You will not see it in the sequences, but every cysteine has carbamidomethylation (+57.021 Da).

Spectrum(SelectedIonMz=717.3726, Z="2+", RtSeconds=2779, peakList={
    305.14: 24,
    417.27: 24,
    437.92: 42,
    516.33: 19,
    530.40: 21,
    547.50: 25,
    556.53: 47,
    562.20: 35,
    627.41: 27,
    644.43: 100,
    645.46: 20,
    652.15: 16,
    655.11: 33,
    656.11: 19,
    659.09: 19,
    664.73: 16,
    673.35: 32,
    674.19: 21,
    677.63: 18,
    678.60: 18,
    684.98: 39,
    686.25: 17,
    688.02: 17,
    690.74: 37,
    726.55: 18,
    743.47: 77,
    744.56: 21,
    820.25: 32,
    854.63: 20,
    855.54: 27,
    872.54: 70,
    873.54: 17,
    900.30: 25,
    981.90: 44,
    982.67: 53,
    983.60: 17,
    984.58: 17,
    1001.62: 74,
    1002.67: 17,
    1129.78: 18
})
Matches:
  (+27.99)-YLQEEVNINRK, probability 85%
  something unlisted, probability 15%
Modified residues: formylation on the N-terminus
Formula: C62H100N18O21
Intensity explained: 49%
Bonds covered: 7 of 10
Order not shown by the fragments: Y1-L2, N9-K11
Fragment ions: 644.43 = y5+ | 743.47 = y6+ | 1001.62 = y8+ | 872.54 = y7+ | 562.20 = b4+ | 673.35 = b5-H2O+ | 627.41 = y5-NH3+ | 855.54 = y7-NH3+ | 417.27 = y3+ | 305.14 = b2+ | 744.56 = y6+ M+1 | 530.40 = y4+ | 645.46 = y5+ M+1 | 726.55 = y6-NH3+ | 873.54 = y7+ M+1 | 1002.67 = y8+ M+1

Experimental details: Sample: Rattus norvegicus. The sample: material: brain membranes; extract: affinity purified protein complexes, in-gel tryptic digest. Digestion of the proteins employed trypsin. The instrument used was LTQ Orbitrap Elite. Fragment m/z values are accurate only to about 0.5.